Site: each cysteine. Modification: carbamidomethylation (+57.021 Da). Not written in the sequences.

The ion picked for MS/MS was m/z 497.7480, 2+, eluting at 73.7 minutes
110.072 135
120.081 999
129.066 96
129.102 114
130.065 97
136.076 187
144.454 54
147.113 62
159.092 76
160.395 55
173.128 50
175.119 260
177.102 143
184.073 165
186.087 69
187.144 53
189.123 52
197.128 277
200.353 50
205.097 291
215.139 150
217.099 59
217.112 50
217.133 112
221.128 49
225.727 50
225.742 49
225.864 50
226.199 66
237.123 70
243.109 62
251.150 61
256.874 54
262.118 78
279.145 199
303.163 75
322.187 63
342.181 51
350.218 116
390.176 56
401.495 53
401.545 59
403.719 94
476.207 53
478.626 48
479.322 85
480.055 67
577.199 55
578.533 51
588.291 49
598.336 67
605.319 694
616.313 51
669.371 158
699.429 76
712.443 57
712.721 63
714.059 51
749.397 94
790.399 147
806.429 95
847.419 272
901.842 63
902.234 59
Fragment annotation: 175.119: y1 +R | 322.187: y2 +F | 605.319: y4 +PW | 303.163: y4^2 | 790.399: y6 +GQ | 847.419: y7 +G | 205.097: b2 +FG | 262.118: b3 +G | 390.176: b4 +Q | 588.291: y4-17 | 177.102: a2 | 186.087: GQ internal | 243.109: GGQ internal | 120.081: imm. F | 159.092: imm. W
Peptide call: FGGQPWFR
Confidence: 99%
Calculated monoisotopic mass: 993.4821 Da
Error: -0.6 ppm
Explained intensity: 45%
Backbone bonds with an ion: 6 of 7
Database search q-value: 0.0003
From protein: Mitochondrial carrier protein (A0A0F7SNF4)
Location: 91-98
Taxon: Phaffia rhodozyma
Precursor neutral mass: 993.481 Da
Residues whose order the peaks leave open: P5-W6

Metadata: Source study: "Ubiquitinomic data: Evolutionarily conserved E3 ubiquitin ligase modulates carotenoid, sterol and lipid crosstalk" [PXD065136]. Source species: Phaffia rhodozyma. Sample details: strain: CBS 6938; material: cells; time: 12 h culture; extract: K-ε-GG ubiquitin remnant peptide enrichment. The peptides come from proteins digested with trypsin. Recorded with HCD fragmentation (instrument: Q Exactive HF-X).